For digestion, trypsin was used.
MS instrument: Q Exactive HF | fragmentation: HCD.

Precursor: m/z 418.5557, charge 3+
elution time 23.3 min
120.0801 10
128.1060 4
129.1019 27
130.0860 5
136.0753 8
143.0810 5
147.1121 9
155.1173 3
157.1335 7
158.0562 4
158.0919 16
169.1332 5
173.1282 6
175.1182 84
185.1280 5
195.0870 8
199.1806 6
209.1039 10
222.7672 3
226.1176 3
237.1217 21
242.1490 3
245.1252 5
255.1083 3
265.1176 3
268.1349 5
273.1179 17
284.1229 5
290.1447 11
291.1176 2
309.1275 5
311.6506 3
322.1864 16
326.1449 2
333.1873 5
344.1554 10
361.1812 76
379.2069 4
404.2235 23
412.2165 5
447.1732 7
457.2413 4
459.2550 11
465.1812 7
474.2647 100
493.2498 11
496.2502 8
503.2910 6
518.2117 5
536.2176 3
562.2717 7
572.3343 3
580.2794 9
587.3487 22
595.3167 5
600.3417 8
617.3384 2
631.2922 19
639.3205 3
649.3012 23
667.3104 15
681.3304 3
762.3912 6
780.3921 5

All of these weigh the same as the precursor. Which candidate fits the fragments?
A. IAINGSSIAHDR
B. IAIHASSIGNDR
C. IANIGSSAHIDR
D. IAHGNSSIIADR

Option D. b and y ion matches: 3 for A, 3 for B, 3 for C and 12 for D.

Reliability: 99%
Annotated peaks: y1 +R 175.1182 | y2 +D 290.1447 | y3 +A 361.1812 | y4 +I 474.2647 | y5 +I 587.3487 | b2 +IA 185.1280 | b3 +H 322.1864 | b4 +G 379.2069 | b5 +N 493.2498 | b6 +S 580.2794 | b7 +S 667.3104 | b8 +I 780.3921 | y1-NH3 158.0919 | y2-NH3 273.1179 | y3-NH3 344.1554 | y4-NH3 457.2413 | b6-H2O 562.2717 | b7-H2O 649.3012 | b8-H2O 762.3912 | a2 157.1335 | a7 639.3205 | int(HG) 195.0870 | int(AH) 209.1039 | int(HGN) 309.1275